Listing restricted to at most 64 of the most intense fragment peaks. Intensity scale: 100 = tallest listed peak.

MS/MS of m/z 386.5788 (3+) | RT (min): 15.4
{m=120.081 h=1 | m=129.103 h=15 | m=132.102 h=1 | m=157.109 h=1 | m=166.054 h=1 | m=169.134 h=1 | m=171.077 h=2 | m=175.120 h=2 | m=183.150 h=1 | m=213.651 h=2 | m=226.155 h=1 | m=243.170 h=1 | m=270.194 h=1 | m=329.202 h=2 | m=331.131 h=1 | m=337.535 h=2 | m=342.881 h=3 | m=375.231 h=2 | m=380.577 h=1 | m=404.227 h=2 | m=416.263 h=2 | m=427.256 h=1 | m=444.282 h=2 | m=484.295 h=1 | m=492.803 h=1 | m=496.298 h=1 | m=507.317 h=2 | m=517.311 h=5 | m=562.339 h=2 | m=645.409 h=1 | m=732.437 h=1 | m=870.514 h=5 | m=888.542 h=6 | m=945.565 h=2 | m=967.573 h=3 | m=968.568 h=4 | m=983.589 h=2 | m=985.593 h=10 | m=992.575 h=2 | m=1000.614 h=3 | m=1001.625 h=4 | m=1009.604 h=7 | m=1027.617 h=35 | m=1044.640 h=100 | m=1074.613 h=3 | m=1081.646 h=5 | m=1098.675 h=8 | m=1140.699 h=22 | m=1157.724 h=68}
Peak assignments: nothing assigned
Sequence: unassigned

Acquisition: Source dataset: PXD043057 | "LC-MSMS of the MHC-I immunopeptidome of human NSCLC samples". Sample origin: Homo sapiens. Conditions of this sample: material: lung tumor tissue; clinical group: non-small cell lung carcinoma; extract: MHC class I immunoprecipitation (W6/32), eluted peptides. No protease digestion was performed before the peptides were measured. Acquired on orbitrap.